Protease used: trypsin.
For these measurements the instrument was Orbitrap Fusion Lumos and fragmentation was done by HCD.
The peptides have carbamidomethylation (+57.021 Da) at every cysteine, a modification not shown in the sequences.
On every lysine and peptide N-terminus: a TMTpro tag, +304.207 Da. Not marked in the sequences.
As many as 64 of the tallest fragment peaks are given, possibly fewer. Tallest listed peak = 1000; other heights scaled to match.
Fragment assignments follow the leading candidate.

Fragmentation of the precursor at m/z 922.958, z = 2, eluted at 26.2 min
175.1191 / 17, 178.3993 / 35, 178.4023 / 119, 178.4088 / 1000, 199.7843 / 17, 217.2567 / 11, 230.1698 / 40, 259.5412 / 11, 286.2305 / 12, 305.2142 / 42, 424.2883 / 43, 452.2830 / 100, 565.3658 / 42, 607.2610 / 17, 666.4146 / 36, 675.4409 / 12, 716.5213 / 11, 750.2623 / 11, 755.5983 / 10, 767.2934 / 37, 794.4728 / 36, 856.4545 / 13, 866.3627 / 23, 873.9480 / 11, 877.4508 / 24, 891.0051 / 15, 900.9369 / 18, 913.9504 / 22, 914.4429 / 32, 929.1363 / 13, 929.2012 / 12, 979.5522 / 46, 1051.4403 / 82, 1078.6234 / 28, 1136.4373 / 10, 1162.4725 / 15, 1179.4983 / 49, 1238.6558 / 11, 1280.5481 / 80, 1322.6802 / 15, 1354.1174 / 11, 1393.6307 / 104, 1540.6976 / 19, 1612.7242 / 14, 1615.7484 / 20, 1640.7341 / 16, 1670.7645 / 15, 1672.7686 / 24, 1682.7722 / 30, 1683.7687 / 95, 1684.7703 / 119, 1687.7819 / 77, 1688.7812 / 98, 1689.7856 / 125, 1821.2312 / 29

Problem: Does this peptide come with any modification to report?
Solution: Negative.

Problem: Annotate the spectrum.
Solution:
175.12  y1
305.21  cleaved tag
424.29  a1
452.28  b1
565.37  b2
607.26  y5
666.41  b3
750.26  y6-NH3
767.29  y6
794.47  b4
866.36  y7
913.95  parent-H2O^2
914.44  parent-NH3^2
979.55  b6
1051.44  y9
1078.62  b7
1162.47  y10-NH3
1179.50  y10
1238.66  b8
1280.55  y11
1393.63  y12

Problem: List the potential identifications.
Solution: FLTQGQVCCNGTR
Confidence: high
Competing matches: none close

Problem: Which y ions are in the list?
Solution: y1, y5, y6, y7, y9, y10, y11 and y12.

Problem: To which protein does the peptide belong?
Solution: 4-trimethylaminobutyraldehyde dehydrogenase (ALDH9A1, P49189), residues 281 to 293.